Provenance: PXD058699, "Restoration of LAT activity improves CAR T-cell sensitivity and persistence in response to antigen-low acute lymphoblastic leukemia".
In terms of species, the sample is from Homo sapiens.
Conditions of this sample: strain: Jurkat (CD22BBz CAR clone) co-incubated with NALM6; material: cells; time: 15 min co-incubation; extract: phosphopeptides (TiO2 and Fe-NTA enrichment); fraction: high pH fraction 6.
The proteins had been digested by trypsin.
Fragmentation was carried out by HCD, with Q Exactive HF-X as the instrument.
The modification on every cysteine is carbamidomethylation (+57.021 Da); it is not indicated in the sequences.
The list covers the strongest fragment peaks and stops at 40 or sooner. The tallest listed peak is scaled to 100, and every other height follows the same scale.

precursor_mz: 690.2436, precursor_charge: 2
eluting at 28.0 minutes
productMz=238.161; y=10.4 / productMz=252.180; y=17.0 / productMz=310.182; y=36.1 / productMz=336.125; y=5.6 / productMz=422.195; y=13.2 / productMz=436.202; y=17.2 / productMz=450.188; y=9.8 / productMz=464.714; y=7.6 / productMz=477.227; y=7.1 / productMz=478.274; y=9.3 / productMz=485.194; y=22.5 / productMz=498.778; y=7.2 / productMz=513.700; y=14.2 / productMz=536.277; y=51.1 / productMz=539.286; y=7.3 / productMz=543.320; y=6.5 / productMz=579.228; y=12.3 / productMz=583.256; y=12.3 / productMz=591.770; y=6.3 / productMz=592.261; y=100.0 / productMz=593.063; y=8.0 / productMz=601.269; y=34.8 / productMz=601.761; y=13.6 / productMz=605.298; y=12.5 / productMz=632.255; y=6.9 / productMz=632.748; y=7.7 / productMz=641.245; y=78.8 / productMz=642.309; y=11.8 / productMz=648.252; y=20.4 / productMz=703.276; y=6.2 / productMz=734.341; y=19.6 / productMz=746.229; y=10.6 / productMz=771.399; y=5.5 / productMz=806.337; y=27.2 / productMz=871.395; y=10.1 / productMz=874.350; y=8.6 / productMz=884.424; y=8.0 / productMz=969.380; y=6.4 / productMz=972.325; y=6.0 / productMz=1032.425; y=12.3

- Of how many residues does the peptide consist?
  10 residues.

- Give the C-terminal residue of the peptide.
  R, that is, arginine.

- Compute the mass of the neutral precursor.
  The neutral mass is 1378.473 Da, from (m/z − 1.00728) × 2.

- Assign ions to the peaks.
    310.18 y2
  536.28 y4
  703.28 y5
  969.38 y7
  485.19 y7(2+)
  513.70 y8(2+)
  422.20 y3-NH3
  605.30 y5-H3PO4
  734.34 y6-H3PO4
  871.40 y7-H3PO4
  436.20 y7-H3PO4(2+)
  464.71 y8-H3PO4(2+)
  450.19 b4-H3PO4
  579.23 b5-H3PO4
  746.23 b6-H3PO4
  972.33 b8-H3PO4

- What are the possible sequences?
  - S(ph)WGHES(ph)PEER(+6) (0.99)

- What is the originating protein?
  G patch domain-containing protein 8 (GPATCH8, Q9UKJ3), residues 1009 to 1018.